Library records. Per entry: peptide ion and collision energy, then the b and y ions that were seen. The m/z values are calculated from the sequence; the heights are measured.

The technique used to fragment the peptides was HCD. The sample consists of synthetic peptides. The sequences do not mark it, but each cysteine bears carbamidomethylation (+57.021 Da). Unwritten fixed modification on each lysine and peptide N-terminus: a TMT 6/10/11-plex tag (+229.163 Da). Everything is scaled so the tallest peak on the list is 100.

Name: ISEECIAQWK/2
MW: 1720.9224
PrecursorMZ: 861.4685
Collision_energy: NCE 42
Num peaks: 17
343.254 71 b1
376.276 69 y1
430.286 39 b2
559.329 56 b3
562.355 61 y2
688.371 73 b4
690.414 22 y3
761.451 29 y4
848.402 100 b5
874.535 6 y5
961.486 32 b6
1032.523 25 b7
1034.565 5 y6
1160.582 9 b8
1163.608 2 y7
1346.661 1 b9
1379.683 3 y9

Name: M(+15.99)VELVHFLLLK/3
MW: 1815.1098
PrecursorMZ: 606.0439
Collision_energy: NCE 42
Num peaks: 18
358.268 20 y4++
376.276 100 y1
377.206 7 b1
476.274 11 b2
477.768 53 b6++
489.360 98 y2
500.331 7 y6++
551.302 12 b7++
602.444 86 y3
605.317 41 b3
607.844 3 b8++
664.386 2 b9++
715.528 71 y4
718.401 68 b4
817.469 82 b5
862.596 34 y5
954.528 2 b6
999.655 4 y6

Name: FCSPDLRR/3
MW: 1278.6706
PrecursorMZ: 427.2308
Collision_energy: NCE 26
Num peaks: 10
175.119 7 y1
222.656 100 y3++
328.696 2 y5++
377.239 2 b1
444.304 1 y3
452.227 1 y7++
537.269 4 b2
553.287 4 b7++
624.301 6 b3
836.381 32 b5

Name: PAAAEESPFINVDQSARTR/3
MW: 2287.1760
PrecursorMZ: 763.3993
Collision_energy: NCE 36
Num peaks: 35
175.119 28 y1
216.638 1 y3++
252.156 2 y4++
276.167 12 y2
295.672 3 y5++
359.701 100 y6++
398.260 18 b2
466.749 4 y8++
469.297 26 b3
503.305 4 y4
523.771 9 y9++
540.334 29 b4
580.313 8 y10++
590.337 6 y5
669.377 39 b5
702.373 24 y12++
718.395 34 y6
745.889 25 y13++
798.419 50 b6
810.410 14 y14++
833.422 14 y7
874.932 5 y15++
885.452 72 b7
910.450 9 y16++
932.491 10 y8
945.969 11 y17++
981.487 10 y18++
982.504 8 b8
1046.534 15 y9
1057.539 13 b18++
1129.573 35 b9
1159.618 5 y10
1242.657 8 b10
1403.739 4 y12
1570.795 7 b13

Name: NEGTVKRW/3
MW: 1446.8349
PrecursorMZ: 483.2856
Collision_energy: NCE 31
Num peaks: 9
344.213 8 b1
409.266 8 y4++
473.256 54 b2
488.301 100 y6++
530.277 15 b3
544.329 77 b6++
552.822 62 y7++
631.325 46 b4
730.393 8 b5

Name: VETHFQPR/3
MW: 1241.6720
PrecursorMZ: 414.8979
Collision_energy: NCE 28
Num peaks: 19
175.119 7 y1
272.172 24 y2
274.153 3 y4++
329.239 9 b1
342.682 25 y5++
348.698 36 b4++
393.206 25 y6++
400.230 37 y3
422.232 8 b5++
457.728 3 y7++
458.281 44 b2
486.261 10 b6++
534.787 1 b7++
547.299 100 y4
559.329 51 b3
684.358 5 y5
696.388 9 b4
785.405 1 y6
914.448 1 y7